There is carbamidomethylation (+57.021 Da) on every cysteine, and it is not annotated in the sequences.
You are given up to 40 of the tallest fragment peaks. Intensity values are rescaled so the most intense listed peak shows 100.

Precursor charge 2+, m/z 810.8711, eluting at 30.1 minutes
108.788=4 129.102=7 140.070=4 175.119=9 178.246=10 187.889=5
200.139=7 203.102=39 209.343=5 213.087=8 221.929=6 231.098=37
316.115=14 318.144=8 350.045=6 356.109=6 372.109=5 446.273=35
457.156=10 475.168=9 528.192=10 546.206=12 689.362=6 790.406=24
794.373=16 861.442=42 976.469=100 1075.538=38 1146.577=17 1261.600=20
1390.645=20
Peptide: TEEDAVDATQDGLTR
Chance of being right: 0.99
Other candidates: none close
PTMs: none
Calculated mass: 1619.7275 Da
Cleavages seen: 10 of 14
Measured neutral mass: 1619.728 Da
Stretches of unproven order: T1-E2, Q10-D11, G12-T14
Assignments:
108.788=4(n/a) 129.102=7(n/a) 140.070=4(n/a) 175.119=9(y1+) 178.246=10(n/a) 187.889=5(n/a)
200.139=7(n/a) 203.102=39(a2+) 209.343=5(n/a) 213.087=8(b2-H2O+) 221.929=6(n/a) 231.098=37(b2+)
316.115=14(EDA internal) 318.144=8(n/a) 350.045=6(n/a) 356.109=6(n/a) 372.109=5(n/a) 446.273=35(y4+)
457.156=10(b4-H2O+) 475.168=9(b4+) 528.192=10(b5-H2O+) 546.206=12(b5+) 689.362=6(y6+) 790.406=24(y7+)
794.373=16(n/a) 861.442=42(y8+) 976.469=100(y9+) 1075.538=38(y10+) 1146.577=17(y11+) 1261.600=20(y12+)
1390.645=20(y13+)

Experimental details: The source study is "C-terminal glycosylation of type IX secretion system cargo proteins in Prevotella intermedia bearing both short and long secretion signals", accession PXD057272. The sample was sourced from Prevotella intermedia ATCC 25611 = DSM 20706. Recorded for this sample: strain: ATCC 25611; medium: brain-heart infusion and tryptic soy broth with hemin, vitamin K and cysteine; time: 24 h growth. Proteins were proteolysed with trypsin. The peptides were measured on Orbitrap Fusion Lumos.